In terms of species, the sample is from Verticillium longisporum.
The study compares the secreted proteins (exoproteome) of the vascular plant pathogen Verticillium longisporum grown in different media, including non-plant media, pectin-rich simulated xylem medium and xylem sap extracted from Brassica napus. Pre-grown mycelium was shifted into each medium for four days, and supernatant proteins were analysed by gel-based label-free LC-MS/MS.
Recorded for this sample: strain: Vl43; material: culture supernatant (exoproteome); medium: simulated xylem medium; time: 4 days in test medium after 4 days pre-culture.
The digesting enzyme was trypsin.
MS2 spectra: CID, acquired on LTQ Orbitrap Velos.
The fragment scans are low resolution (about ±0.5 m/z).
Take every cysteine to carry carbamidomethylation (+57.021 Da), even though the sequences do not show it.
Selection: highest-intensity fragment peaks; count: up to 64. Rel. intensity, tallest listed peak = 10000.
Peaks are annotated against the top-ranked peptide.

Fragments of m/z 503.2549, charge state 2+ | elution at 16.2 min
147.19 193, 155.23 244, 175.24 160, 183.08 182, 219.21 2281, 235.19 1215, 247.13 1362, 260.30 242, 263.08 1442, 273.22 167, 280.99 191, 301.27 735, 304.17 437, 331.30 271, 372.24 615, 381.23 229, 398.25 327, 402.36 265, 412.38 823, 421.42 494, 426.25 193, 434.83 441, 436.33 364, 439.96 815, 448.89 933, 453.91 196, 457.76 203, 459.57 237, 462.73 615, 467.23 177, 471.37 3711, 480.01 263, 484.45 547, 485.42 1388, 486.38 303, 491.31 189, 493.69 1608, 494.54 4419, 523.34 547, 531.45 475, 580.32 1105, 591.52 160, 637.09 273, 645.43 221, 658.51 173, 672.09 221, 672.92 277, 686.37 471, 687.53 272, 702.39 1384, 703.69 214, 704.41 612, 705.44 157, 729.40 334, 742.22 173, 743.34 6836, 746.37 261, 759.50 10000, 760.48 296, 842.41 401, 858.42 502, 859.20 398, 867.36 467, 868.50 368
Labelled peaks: {"260.30": "y2 +LK", "331.30": "y3 +A", "402.36": "y4 +A", "531.45": "y5 +E", "645.43": "y6 +N", "702.39": "y7 +G", "759.50": "y8 +G", "858.42": "y9 +V", "247.13": "b2 +M(+15.99)V", "304.17": "b3 +G", "746.37": "b8", "729.40": "b8-NH3", "842.41": "b9-NH3", "219.21": "a2", "494.54": "precursor-H2O²⁺", "760.48": "y8 M+1"}
Best match: M(+15.99)VGGNEAALK
Confidence: 0.99
Could also be: nothing close
Modifications: oxidation on M1
Molecular formula: C41H72N12O15S
Monoisotopic mass: 1004.4961 Da
Matched intensity: 42%
Cleavages seen: 8 of 9
Measured neutral mass: 1004.495 Da